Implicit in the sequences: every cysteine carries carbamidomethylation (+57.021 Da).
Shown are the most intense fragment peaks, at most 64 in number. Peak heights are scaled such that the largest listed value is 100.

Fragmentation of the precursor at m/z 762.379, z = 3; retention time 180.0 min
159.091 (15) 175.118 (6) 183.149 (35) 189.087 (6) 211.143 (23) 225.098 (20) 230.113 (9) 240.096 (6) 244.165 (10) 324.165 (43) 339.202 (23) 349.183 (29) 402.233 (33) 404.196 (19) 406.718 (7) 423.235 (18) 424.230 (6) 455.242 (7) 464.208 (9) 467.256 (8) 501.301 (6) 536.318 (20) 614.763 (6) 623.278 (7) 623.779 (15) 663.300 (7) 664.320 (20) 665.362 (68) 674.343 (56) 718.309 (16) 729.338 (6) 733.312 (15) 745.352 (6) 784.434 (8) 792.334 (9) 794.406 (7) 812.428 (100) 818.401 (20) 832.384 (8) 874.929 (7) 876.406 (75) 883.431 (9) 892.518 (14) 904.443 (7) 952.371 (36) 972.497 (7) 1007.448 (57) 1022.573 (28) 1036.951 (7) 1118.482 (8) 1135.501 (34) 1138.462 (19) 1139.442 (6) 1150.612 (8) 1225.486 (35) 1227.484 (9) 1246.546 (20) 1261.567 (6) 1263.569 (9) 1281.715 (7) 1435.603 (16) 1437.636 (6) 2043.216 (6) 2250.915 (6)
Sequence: SHVVLEFPLQQMDSPLDSSR, 99%
Chemical formula: C99H157N27O33S
Bonds covered: 15 of 19
Protein match: Translation initiation factor eIF2B subunit epsilon (EIF2B5, Q13144)
Organism: Homo sapiens
Measured neutral mass: 2284.115 Da
Residues whose order the peaks leave open: S1-H2, D13-S14, P15-L16
Fragment ions: 175.118 -> y1; 349.183 -> y3; 464.208 -> y4; 674.343 -> y6; 876.406 -> y8; 1007.448 -> y9; 1135.501 -> y10; 1263.569 -> y11; 225.098 -> b2; 324.165 -> b3; 423.235 -> b4; 536.318 -> b5; 665.362 -> b6; 812.428 -> b7; 406.718 -> b7^2; 455.242 -> b8^2; 1022.573 -> b9; 1150.612 -> b10; 1118.482 -> y10-NH3; 1246.546 -> y11-NH3; 623.278 -> y11-H2O^2; 623.779 -> y11-NH3^2; 794.406 -> b7-H2O; 784.434 -> a7; 183.149 -> int PL-CO; 211.143 -> int PL; 339.202 -> int PLQ

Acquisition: The sample was prepared from Homo sapiens. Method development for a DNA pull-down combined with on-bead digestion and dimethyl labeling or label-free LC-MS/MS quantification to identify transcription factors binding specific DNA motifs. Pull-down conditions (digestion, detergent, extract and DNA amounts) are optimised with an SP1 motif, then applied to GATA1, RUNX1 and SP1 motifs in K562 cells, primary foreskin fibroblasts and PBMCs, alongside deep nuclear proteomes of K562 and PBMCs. The sample: strain: K562; treatment: none (nuclear proteome); extract: nuclear extract, FASP digest; method: label-free, SAX fractionation; fraction: SAX pH 6. Acquired with HCD fragmentation.